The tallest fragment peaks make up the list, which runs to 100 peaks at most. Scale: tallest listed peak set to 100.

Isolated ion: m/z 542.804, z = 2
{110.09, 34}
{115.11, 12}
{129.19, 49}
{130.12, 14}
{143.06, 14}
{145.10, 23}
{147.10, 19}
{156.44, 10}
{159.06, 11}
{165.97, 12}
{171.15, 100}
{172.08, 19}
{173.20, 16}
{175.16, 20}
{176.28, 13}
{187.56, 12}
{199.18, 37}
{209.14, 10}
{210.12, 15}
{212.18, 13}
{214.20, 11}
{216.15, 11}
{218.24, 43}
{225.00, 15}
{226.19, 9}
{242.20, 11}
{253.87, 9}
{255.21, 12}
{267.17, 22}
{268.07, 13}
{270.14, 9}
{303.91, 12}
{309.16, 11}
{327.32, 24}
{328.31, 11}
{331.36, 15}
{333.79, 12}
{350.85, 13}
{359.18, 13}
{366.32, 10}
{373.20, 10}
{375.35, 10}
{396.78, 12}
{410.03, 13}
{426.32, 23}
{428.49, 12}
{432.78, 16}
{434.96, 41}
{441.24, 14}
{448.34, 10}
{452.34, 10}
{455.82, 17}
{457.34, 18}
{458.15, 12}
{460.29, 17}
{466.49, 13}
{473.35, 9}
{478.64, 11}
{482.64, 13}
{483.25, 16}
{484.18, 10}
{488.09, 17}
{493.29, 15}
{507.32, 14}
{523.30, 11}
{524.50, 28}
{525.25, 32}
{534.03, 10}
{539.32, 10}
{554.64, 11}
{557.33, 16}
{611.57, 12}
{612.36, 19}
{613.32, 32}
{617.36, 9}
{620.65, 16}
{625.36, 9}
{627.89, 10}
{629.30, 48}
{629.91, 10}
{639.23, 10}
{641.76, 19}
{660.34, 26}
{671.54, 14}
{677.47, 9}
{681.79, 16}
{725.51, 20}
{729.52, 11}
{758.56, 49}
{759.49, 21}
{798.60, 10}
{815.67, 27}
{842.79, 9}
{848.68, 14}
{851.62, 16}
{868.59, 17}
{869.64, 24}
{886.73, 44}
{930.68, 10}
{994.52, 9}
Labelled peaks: 129.19 (y(1)-H2O), 147.10 (y(1)), 171.15 (a(2)), 199.18 (b(2)), 218.24 (y(2)), 327.32 (b(3)), 331.36 (y(3)), 460.29 (y(4)), 534.03 (precursor-H2O++), 557.33 (y(5)), 625.36 (b(7)), 671.54 (y(7)), 758.56 (y(8)), 759.49 (y(8) isotope), 886.73 (y(9))
Possible sequences:
1. VVQSGGPELAK 0.99
Modifications: none | Formula: C47H81N13O16 | Explained intensity: 27% | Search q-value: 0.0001 | Protein: ABC transporter, ATP-binding protein, Ycf16 family (DR_2107, Q9RSL7) | Residues: 226-236 | Order not fixed by the main ion series: none

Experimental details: Proteolytic enzyme: trypsin. Ions fragmented via HCD. Expect fragment mass errors of up to 0.5 m/z.